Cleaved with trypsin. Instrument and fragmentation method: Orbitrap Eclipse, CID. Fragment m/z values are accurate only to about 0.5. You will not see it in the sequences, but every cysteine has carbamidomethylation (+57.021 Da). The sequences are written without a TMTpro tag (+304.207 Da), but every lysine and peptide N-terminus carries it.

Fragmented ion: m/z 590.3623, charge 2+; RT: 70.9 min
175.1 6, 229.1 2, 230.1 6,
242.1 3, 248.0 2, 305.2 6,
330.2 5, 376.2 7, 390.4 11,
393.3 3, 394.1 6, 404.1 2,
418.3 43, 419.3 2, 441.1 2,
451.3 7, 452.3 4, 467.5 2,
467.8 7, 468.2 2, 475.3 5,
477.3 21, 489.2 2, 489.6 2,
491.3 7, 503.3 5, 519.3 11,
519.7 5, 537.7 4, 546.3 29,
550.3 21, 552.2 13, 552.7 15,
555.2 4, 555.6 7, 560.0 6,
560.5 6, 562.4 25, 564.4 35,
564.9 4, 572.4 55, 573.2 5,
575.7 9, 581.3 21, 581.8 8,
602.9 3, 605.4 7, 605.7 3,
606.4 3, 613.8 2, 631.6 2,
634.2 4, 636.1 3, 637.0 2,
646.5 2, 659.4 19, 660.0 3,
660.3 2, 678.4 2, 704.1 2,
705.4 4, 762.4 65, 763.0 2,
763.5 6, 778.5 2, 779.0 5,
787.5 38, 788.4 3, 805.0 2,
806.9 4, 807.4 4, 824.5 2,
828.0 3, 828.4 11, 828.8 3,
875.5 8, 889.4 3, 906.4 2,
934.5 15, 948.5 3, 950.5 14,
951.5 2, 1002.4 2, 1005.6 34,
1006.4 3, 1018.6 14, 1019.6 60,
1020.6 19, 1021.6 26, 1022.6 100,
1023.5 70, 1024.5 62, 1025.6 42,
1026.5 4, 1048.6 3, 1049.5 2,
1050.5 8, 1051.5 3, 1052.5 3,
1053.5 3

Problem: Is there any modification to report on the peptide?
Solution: No modification to report.

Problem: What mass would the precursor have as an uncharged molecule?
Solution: 1178.710 Da, obtained as 2 × (m/z − 1.00728).

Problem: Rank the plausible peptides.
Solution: IGAIQFAR 99%

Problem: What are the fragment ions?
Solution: 175.1 is y1, 229.1 is y2-NH3, 376.2 is y3-NH3, 390.4 is a1, 393.3 is y3, 418.3 is b1, 419.3 is b1 isotope, 475.3 is b2, 546.3 is b3, 581.3 is precursor-H2O++, 659.4 is b4, 705.4 is y6, 762.4 is y7, 787.5 is b5, 788.4 is b5 isotope, 934.5 is b6, 1005.6 is b7, 1006.4 is b7 isotope

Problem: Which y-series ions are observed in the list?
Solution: y1, y3, y6 and y7.

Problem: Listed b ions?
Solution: b1, b2, b3, b4, b5, b6 and b7.